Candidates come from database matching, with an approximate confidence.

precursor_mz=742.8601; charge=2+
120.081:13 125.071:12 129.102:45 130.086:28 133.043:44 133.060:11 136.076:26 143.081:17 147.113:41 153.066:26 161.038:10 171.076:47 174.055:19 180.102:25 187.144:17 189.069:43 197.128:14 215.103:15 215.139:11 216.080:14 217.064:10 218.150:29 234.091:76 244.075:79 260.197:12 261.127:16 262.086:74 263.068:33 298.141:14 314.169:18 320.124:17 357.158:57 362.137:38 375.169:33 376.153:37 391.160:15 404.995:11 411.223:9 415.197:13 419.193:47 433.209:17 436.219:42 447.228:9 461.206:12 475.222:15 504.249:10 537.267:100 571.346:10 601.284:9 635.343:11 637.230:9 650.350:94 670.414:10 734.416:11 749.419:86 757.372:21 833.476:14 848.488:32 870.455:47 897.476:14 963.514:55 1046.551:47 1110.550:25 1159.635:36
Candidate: C(cam)TLM(ox)DVVLTW(diox)AK
Probability: 0.90
Other possibilities: none in contention
Modifications: carbamidomethylation on C1, oxidation on M4 and dioxidation on W10
Error: +0.4 ppm
Share of listed intensity explained: 74%
Organism: Spodoptera frugiperda
Measured neutral mass: 1483.706 Da
Order not fixed by the main ion series: C1-T2
Marked peaks: {"y1-H2O": 129.102, "y1-NH3": 130.086, "a1": 133.043, "y1": 147.113, "TL-CO internal": 187.144, "TL-H2O internal": 197.128, "DV internal": 215.103, "TL internal": 215.139, "y2": 218.150, "a2": 234.091, "b2-H2O": 244.075, "LM(ox) internal": 261.127, "b2": 262.086, "M(ox)D internal": 263.068, "DVV internal": 314.169, "TW(diox) internal": 320.124, "b3-H2O": 357.158, "M(ox)DV internal": 362.137, "b3": 375.169, "LM(ox)D internal": 376.153, "TW(diox)A internal": 391.160, "LTW(diox)-H2O internal": 415.197, "y3-NH3": 419.193, "LTW(diox) internal": 433.209, "y3": 436.219, "M(ox)DVV internal": 461.206, "LM(ox)DV internal": 475.222, "y4": 537.267, "b5": 637.230, "y5": 650.350, "y6": 749.419, "y7": 848.488, "y8": 963.514, "y9-CH4SO": 1046.551, "y9": 1110.550, "y10-CH4SO": 1159.635}

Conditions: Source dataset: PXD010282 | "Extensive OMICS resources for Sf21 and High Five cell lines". The study's record names Spodoptera frugiperda and Trichoplusia ni. Protein digestion was performed with trypsin. Peaks come from MaxQuant's processed lists, in which most multiply charged fragments are given as 1+.